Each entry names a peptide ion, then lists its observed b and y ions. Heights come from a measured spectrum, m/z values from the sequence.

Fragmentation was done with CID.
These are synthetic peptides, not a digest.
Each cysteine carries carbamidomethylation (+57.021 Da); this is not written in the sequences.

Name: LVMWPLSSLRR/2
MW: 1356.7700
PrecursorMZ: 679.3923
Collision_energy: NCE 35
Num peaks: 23
213.160 16 b2+
309.688 1 y5++
331.220 1 y2+
344.200 21 b3+
366.230 1 y6++
414.756 44 y7++
444.304 8 y3+
507.796 41 y8++
530.280 29 b4+
531.336 13 y4+
573.316 58 y9++
618.368 17 y5+
622.850 33 y10++
627.332 16 b5+
731.452 9 y6+
740.416 2 b6+
827.448 2 b7+
828.505 100 y7+
914.480 3 b8+
1014.584 10 y8+
1145.625 8 y9+
1183.666 76 b10+
1244.693 1 y10+

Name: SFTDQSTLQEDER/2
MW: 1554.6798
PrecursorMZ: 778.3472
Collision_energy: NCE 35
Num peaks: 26
235.108 4 b2+
304.162 25 y2+
336.155 8 b3+
395.190 2 y6++
419.188 19 y3+
451.182 11 b4+
489.230 4 y8++
548.231 60 y4+
553.260 6 y9++
579.241 20 b5+
610.773 7 y10++
661.297 52 y11++
666.273 23 b6+
676.290 100 y5+
767.321 13 b7+
789.374 44 y6+
880.405 34 b8+
890.421 60 y7+
977.453 90 y8+
1008.463 28 b9+
1105.512 31 y9+
1137.506 18 b10+
1220.539 23 y10+
1252.533 20 b11+
1321.587 14 y11+
1381.575 8 b12+

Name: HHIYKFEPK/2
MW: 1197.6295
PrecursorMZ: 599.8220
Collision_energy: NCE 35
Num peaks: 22
244.166 25 y2+
275.125 38 b2+
276.140 5 b4++
324.689 1 y5++
340.187 1 b5++
373.208 3 y3+
388.209 9 b3+
406.221 1 y6++
462.763 4 y7++
478.243 3 b7++
520.277 9 y4+
526.769 11 b8++
531.293 100 y8++
551.273 11 b4+
648.372 4 y5+
679.367 6 b5+
811.435 30 y6+
826.436 4 b6+
924.519 87 y7+
955.478 46 b7+
1052.531 17 b8+
1061.578 9 y8+

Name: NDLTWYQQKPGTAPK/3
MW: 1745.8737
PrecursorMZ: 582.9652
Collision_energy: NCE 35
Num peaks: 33
230.077 7 b2+
237.140 1 y5++
244.166 2 y2+
285.666 1 y6++
315.203 2 y3+
343.161 14 b3+
349.713 1 y7++
413.743 1 y8++
416.250 1 y4+
444.209 7 b4+
473.272 1 y5+
477.772 4 y9++
559.304 26 y10++
570.325 17 y6+
589.285 1 b9++
630.288 2 b5+
637.812 1 b10++
652.343 52 y11++
666.323 1 b11++
698.420 1 y7+
702.867 100 y12++
752.365 1 b13++
759.409 73 y13++
793.352 2 b6+
800.891 1 b14++
816.923 10 y14++
826.478 1 y8+
921.410 1 b7+
954.537 1 y9+
1049.469 1 b8+
1117.600 1 y10+
1177.564 1 b9+
1274.616 1 b10+

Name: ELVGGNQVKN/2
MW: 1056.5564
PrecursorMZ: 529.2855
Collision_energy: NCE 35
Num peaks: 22
243.134 29 b2+
261.156 65 y2+
301.666 1 y5++
330.177 1 y6++
342.202 15 b3+
358.688 4 y7++
360.224 16 y3+
399.224 5 b4+
408.222 57 y8++
456.245 7 b5+
463.259 4 b9++
464.764 3 y9++
488.283 8 y4+
570.288 2 b6+
602.326 7 y5+
659.347 20 y6+
698.347 7 b7+
716.369 100 y7+
797.415 49 b8+
815.437 45 y8+
925.510 33 b9+
928.521 1 y9+

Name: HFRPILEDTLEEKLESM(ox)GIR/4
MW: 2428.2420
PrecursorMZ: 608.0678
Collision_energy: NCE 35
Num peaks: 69
173.116 1 y3++
175.119 2 y1+
180.101 1 b4+++
221.121 2 b3++
285.135 8 b2+
288.203 2 y2+
290.150 1 y5++
298.505 1 b7+++
317.176 1 y8+++
326.190 9 b5++
345.224 9 y3+
360.190 1 y9+++
382.732 9 b6++
403.204 1 y10+++
408.224 3 b10+++
411.213 9 y7++
441.236 8 b3+
447.253 15 b7++
474.582 4 y12+++
475.260 16 y8++
492.260 7 y4+
494.253 5 b12+++
504.767 45 b8++
536.951 9 b13+++
539.782 56 y9++
555.291 31 b9++
555.938 24 y14+++
574.646 24 b14+++
579.292 53 y5+
604.303 1 y10++
611.833 12 b10++
617.660 11 b15+++
631.328 6 y16+++
646.670 4 b16+++
651.373 8 b5+
660.845 14 y11++
676.354 100 b11++
695.682 3 b17+++
708.334 58 y6+
711.369 30 y12++
714.689 5 b18+++
715.712 12 y18+++
740.875 84 b12++
752.384 6 b19+++
764.457 70 b6+
764.735 70 y19+++
768.882 18 y13++
804.923 42 b13++
821.419 47 y7+
833.404 18 y14++
861.465 4 b14++
889.946 2 y15++
893.499 6 b7+
925.986 2 b15++
946.488 1 y16++
949.514 4 y8+
969.502 1 b16++
995.014 4 y17++
1008.526 6 b8+
1043.020 3 b17++
1071.530 4 b18++
1078.556 1 y9+
1109.574 4 b9+
1146.599 1 y19++
1207.599 1 y10+
1222.658 4 b10+
1351.700 1 b11+
1421.730 1 y12+
1480.743 1 b12+

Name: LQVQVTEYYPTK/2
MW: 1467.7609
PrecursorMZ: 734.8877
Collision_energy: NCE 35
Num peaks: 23
242.150 30 b2+
248.160 2 y2+
341.218 19 b3+
345.213 48 y3+
451.219 2 y7++
469.277 10 b4+
508.277 47 y4+
564.782 1 y9++
568.345 31 b5+
614.316 11 y10++
669.393 13 b6+
671.340 22 y5+
678.346 14 y11++
798.436 8 b7+
800.383 24 y6+
901.430 95 y7+
961.499 31 b8+
1000.499 41 y8+
1124.562 45 b9+
1128.557 63 y9+
1221.615 3 b10+
1227.626 100 y10+
1322.663 3 b11+

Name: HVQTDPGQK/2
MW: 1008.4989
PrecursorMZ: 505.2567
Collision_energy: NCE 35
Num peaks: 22
147.113 1 y1+
215.126 1 y4++
233.624 1 b4++
237.135 6 b2+
275.171 1 y2+
291.138 1 b5++
323.164 1 y6++
332.193 1 y3+
339.664 1 b6++
365.193 3 b3+
387.193 1 y7++
429.246 100 y4+
432.204 1 b8++
436.727 1 y8++
466.241 3 b4+
544.273 2 y5+
581.268 82 b5+
645.320 3 y6+
735.342 1 b7+
773.379 10 y7+
863.401 1 b8+
872.447 2 y8+